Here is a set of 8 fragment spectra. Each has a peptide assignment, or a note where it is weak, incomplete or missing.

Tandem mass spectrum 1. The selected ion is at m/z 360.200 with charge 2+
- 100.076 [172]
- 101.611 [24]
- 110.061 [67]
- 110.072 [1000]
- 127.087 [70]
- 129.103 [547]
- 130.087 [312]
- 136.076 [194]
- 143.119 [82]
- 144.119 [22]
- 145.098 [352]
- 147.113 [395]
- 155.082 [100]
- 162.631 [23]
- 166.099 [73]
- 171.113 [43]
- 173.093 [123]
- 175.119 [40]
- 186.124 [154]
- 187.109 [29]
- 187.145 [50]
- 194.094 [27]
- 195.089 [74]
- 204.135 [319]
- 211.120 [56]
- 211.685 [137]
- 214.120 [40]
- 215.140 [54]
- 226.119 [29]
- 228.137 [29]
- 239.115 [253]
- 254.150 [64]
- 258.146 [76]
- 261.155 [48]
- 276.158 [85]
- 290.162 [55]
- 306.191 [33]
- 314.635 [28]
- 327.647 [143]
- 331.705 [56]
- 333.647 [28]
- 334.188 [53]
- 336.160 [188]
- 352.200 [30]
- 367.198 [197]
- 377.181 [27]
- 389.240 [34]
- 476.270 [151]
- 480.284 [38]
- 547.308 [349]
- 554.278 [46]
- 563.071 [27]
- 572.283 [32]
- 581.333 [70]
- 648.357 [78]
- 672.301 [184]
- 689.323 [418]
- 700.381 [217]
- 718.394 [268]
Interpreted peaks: 129.10: y1-H2O; 147.11: y1; 145.10: a2; 547.31: y5; 130.09: y1-NH3; 476.27: y4; 173.09: b2; 155.08: b2-H2O; 276.16: y2; 648.36: y6; 258.15: y2-H2O; 389.24: y3; 226.12: b3-H2O
Sequence: ATASLEK [0.98]

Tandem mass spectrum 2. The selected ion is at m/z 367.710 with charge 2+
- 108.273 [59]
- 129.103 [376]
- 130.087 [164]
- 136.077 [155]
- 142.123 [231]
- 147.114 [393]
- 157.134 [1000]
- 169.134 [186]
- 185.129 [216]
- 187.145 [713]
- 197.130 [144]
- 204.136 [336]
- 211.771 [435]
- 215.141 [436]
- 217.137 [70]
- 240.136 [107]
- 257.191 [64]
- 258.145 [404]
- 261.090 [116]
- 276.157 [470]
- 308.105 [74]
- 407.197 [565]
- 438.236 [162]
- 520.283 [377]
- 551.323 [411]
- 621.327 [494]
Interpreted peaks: -
Sequence: unidentified

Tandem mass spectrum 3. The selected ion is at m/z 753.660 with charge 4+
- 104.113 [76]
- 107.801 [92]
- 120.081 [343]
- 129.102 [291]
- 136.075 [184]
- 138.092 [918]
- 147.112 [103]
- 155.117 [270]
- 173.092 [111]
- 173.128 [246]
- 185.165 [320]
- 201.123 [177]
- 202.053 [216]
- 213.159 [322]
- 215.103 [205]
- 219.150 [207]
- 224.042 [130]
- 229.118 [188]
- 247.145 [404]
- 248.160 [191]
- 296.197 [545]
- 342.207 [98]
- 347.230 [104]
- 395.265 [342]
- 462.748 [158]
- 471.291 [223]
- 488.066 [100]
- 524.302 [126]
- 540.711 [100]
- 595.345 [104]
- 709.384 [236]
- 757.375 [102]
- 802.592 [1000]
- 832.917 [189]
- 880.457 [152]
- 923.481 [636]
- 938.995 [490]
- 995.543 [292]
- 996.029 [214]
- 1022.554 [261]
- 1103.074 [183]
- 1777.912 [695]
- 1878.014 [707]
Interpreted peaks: -
Sequence: unknown

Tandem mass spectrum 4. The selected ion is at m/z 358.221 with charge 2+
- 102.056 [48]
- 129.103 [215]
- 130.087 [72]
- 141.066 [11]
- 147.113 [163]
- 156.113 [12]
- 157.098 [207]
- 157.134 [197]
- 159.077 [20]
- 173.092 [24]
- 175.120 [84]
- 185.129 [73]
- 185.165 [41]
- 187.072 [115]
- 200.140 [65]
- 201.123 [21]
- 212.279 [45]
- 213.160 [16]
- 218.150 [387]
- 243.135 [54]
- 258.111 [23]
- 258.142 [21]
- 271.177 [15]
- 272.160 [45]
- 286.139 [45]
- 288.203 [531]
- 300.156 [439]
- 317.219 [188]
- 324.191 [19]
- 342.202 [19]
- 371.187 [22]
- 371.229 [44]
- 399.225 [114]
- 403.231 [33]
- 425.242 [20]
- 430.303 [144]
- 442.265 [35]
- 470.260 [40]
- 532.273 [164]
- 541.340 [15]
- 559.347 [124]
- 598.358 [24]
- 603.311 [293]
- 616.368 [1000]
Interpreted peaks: 616.37: y6; 300.16: int. GEL; 218.15: y2; 129.10: a2; 157.10: b2; 317.22: y3; 147.11: y1; 430.30: y4; 559.35: y5; 187.07: int. GE; 399.23: b4; 130.09: y1-NH3; 200.14: y2-H2O; 243.14: int. EL; 102.06: imm. E; 286.14: b3; 371.23: a4; 185.17: int. LV-CO; 598.36: y6-H2O; 201.12: y2-NH3; 258.14: a3; 159.08: int. GE-CO; 324.19: int. ELV-H2O; 342.20: int. ELV; 213.16: int. LV; 541.34: y5-H2O
Sequence: VGELVAK [0.99]

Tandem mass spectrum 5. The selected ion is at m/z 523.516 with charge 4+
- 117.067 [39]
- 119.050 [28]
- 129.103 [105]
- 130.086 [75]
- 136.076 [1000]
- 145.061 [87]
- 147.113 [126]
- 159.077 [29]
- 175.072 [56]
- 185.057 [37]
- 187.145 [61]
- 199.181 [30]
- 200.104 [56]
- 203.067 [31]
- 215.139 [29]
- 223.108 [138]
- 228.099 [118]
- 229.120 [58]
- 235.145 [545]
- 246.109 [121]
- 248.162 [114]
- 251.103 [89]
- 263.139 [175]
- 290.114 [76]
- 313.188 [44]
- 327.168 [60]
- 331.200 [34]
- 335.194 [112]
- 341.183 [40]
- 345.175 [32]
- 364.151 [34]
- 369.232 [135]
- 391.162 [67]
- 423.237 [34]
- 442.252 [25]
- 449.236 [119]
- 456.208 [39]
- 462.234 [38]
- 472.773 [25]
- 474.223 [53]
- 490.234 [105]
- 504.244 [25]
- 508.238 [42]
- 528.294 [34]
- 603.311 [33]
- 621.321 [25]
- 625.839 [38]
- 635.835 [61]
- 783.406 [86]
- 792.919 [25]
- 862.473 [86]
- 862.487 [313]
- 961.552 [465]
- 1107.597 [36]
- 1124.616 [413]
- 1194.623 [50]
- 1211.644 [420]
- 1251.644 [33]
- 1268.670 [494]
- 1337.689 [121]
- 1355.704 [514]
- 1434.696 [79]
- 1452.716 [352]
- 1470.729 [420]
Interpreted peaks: -
Sequence: not identified

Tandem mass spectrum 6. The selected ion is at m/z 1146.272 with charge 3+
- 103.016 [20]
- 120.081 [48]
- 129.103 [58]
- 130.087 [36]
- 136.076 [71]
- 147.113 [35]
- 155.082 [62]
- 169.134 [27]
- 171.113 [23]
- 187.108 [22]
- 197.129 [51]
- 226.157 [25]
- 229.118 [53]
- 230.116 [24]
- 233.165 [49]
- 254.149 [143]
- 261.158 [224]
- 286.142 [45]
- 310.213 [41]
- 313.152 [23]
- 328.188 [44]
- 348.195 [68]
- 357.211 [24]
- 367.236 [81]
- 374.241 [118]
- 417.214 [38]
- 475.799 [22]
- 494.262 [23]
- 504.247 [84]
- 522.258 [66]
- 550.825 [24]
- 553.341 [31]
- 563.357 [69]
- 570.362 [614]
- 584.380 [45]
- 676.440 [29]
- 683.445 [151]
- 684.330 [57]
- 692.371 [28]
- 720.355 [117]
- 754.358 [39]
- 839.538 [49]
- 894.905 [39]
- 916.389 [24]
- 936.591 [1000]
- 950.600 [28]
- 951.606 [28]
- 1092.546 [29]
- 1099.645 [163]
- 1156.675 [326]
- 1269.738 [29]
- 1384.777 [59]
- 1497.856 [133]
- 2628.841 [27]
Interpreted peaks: -
Sequence: no reliable match

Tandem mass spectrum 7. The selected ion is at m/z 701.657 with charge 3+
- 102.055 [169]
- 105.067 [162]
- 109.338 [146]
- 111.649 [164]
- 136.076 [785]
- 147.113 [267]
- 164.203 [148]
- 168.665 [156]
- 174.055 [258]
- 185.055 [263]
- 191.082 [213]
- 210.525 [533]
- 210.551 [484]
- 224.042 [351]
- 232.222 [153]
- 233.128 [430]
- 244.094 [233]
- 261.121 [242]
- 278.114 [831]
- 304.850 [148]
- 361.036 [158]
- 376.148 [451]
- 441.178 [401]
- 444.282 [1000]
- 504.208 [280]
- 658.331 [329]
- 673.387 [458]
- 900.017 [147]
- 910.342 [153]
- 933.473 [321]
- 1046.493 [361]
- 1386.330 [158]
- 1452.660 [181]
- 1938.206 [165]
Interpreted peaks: -
Sequence: not identified

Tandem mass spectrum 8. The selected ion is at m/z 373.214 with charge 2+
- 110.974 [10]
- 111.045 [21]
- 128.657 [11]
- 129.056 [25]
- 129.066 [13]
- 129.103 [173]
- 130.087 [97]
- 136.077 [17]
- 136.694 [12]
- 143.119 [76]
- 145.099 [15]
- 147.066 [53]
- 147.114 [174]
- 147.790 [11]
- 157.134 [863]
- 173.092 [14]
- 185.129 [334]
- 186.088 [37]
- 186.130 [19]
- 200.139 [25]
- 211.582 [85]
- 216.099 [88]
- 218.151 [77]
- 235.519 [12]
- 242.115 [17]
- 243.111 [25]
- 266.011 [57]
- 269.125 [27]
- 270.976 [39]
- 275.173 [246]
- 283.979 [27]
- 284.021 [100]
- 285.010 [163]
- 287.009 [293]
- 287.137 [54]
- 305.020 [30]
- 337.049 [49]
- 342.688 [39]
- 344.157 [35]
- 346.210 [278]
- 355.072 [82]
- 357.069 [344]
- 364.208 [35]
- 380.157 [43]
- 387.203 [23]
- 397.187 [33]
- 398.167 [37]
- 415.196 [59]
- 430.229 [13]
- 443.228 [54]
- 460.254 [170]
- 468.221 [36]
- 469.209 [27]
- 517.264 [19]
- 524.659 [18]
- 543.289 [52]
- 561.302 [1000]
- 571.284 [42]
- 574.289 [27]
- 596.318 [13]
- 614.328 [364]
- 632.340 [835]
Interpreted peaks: 561.30: y6; 157.13: a2; 632.34: y7; 614.33: y7-H2O; 185.13: b2; 346.21: y4; 275.17: y3; 147.11: y1; 129.10: y1-H2O; 460.25: y5; 130.09: y1-NH3; 216.10: int. TN; 218.15: y2; 443.23: y5-NH3; 287.14: int. ATN; 543.29: y6-H2O; 186.09: int. NA; 344.16: int. TNAG; 364.21: precursor-H2O^2+; 269.13: int. ATN-H2O; 243.11: int. NAG; 200.14: y2-H2O; 145.10: int. AT-CO; 173.09: int. AT; 129.07: int. AG
Sequence: LATNAGAK [0.99]

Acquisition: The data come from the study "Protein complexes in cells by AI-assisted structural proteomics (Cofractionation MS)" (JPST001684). The sample derives from Bacillus subtilis subsp. subtilis str. 168. The peptides come from proteins digested with trypsin. The instrument was Q Exactive.